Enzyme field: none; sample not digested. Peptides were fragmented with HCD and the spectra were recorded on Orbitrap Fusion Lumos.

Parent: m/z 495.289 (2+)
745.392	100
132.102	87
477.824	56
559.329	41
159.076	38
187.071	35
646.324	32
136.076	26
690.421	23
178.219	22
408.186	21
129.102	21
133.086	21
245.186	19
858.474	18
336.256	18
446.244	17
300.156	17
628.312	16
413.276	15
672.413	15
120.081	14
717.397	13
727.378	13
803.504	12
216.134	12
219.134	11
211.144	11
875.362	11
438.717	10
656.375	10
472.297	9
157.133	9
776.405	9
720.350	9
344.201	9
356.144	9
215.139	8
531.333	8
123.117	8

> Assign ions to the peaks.
132.102  y(1)
245.186  y(2)
690.421  y(6)
803.504  y(7)
187.071  b(2)
300.156  b(3)
646.324  b(6)
745.392  b(7)
858.474  b(8)
672.413  y(6)-H2O
628.312  b(6)-H2O
727.378  b(7)-H2O
159.076  a(2)
717.397  a(7)
216.134  internal SK
344.201  internal MVI
446.244  internal SKMV
472.297  internal KMVI

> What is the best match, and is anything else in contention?
DALSKMVII [confident]

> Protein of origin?
SRR1-like protein (SRRD, Q9UH36), residues 237 to 245.

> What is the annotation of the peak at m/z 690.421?
m/z 690.421 = y(6); the last 6 residues (SKMVII), charge 1+.

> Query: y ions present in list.
y1, y2, y6 and y7.

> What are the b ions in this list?
b2, b3, b6, b7 and b8.